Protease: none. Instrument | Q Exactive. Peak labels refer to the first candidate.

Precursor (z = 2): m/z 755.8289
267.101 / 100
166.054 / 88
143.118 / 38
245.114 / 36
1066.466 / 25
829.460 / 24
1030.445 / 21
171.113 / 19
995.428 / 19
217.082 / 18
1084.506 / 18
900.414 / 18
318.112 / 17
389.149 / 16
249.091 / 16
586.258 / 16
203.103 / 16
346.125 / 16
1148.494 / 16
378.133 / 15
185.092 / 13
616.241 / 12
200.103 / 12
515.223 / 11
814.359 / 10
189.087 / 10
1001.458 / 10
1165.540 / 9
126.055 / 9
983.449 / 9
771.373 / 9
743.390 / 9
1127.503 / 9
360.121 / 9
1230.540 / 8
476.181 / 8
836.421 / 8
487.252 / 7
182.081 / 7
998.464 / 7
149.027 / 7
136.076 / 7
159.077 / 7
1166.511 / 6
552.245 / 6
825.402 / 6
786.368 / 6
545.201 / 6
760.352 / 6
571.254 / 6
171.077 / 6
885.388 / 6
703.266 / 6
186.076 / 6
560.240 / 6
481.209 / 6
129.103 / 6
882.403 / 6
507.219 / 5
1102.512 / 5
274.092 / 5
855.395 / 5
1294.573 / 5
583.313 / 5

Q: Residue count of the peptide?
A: The peptide has 14 residues.

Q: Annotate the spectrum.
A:
1066.466 y10
1030.445 b10
995.428 y9
217.082 b2
346.125 b3
1148.494 y11-NH3
189.087 a2
1165.540 y11
1127.503 b11
182.081 y1
136.076 imm. Y
786.368 b8
481.209 y4
507.219 b10-NH3++
1294.573 y12

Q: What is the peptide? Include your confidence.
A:
#1 SEEVAGGREDPMAY	very strong, 99%

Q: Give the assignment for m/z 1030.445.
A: Ion b10 is the peak at m/z 1030.445: the first 10 residues (SEEVAGGRED), charge 1+.

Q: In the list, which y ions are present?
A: y1, y4, y9, y10, y11 and y12.